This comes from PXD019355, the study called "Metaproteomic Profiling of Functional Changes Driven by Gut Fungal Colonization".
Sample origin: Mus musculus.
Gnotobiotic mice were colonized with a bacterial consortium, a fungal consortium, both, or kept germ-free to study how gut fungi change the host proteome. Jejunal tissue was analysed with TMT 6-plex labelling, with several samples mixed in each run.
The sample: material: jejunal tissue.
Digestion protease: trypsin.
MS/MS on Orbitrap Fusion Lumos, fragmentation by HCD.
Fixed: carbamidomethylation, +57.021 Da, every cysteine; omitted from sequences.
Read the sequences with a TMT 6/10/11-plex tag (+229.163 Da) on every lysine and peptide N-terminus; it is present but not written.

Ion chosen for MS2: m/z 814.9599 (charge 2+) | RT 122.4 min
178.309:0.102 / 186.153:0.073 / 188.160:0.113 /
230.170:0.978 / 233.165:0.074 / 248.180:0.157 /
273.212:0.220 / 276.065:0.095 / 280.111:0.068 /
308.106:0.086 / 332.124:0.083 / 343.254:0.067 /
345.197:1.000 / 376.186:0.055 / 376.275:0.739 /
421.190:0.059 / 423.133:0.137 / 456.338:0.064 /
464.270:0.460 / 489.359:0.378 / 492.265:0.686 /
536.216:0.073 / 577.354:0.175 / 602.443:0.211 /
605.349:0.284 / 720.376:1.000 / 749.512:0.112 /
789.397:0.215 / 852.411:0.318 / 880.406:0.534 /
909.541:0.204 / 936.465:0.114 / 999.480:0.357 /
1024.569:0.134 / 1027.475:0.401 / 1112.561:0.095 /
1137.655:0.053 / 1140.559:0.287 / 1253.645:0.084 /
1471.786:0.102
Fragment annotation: 230.170 -> cleaved tag; 276.065 -> DC internal; 280.111 -> CF-CO internal; 308.106 -> CF internal; 345.197 -> b1; 376.186 -> FID internal; 376.275 -> y1; 421.190 -> CFL internal; 423.133 -> DCF internal; 464.270 -> a2; 489.359 -> y2; 492.265 -> b2; 536.216 -> FIDC internal; 577.354 -> a3; 602.443 -> y3; 605.349 -> b3; 720.376 -> b4; 749.512 -> y4; 852.411 -> a5; 880.406 -> b5; 909.541 -> y5; 999.480 -> a6; 1024.569 -> y6; 1027.475 -> b6; 1112.561 -> a7; 1137.655 -> y7; 1140.559 -> b7; 1253.645 -> b8
Leading candidate: DFIDCFLIK
Match confidence: firm, 99%
Runners-up: none
Mods: only the fixed ones
Chemical formula: C71[13C]8H123N13[15N]2O19S
Share of listed intensity explained: 87%
Cleavages seen: 8 of 8
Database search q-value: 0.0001
Observed mass: 1627.905 Da
Residues the ladder does not order: none